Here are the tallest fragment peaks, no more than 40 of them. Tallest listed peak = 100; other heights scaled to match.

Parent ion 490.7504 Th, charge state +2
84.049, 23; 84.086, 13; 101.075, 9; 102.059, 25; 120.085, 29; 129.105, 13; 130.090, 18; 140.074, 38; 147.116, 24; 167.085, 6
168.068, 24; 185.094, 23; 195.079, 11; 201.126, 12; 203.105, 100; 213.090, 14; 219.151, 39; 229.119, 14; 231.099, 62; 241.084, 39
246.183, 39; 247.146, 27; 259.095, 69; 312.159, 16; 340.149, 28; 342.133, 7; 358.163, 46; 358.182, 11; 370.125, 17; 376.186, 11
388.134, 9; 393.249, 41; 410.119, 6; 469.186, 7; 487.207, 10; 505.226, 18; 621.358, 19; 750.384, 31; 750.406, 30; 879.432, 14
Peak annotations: 147.116 y1; 246.183 y2; 393.249 y3; 621.358 y5; 750.406 y6; 879.432 y7; 231.099 b2; 213.090 b2-H2O; 342.133 b3-H2O; 203.105 a2; 340.149 internal EEV-H2O; 358.163 internal EEV; 370.125 internal EEE-H2O; 376.186 internal EVF; 388.134 internal EEE; 487.207 internal EEEV
Peptide: TEEEVFVK - confident, 99%
Modifications: none | Calculated monoisotopic mass: 979.4862 Da | Precursor mass error: +0.0 ppm | Matched intensity: 47% | Backbone bonds with an ion: 6 of 7 | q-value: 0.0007 | Protein's organism: Helicobacter pylori | Measured neutral mass: 979.486 Da

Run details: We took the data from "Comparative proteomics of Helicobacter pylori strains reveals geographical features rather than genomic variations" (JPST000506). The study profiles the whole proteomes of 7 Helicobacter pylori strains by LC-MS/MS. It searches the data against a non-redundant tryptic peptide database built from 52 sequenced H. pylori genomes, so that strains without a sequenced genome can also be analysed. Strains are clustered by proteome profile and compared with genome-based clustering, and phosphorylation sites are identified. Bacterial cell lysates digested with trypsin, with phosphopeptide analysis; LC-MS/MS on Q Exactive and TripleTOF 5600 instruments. The digesting enzyme was trypsin.